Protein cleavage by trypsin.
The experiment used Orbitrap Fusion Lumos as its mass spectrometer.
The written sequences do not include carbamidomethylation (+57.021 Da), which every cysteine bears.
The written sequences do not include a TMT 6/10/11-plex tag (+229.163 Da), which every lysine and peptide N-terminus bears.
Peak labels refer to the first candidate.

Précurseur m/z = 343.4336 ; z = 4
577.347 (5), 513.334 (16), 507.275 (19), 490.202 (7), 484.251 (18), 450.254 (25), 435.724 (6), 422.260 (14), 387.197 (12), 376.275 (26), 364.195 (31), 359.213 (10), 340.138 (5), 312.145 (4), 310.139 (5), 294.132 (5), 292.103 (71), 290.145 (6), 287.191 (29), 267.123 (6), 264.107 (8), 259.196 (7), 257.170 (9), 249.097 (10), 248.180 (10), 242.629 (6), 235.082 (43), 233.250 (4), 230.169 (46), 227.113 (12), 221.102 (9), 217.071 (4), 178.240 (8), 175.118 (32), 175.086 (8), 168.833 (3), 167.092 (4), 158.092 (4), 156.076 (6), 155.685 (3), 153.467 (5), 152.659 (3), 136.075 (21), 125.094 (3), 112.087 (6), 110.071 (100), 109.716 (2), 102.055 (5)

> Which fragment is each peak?
110.071 H immonium, 230.169 whole tag, 175.118 y1, 364.195 y6^2, 287.191 b1, 450.254 b2, 136.075 Y immonium, 507.275 b3, 484.251 y4, 422.260 a2, 387.197 y3, 259.196 a1, 242.629 y4^2, 435.724 b6-NH3^2, 112.087 R-NH3 immonium, 290.145 y2, 310.139 int(PPD), 158.092 y1-NH3

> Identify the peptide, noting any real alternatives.
GYGHSRPPDR (99%)

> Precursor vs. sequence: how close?
Error in ppm: -0.1 (calculated m/z 343.4336).

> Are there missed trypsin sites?
No site was missed.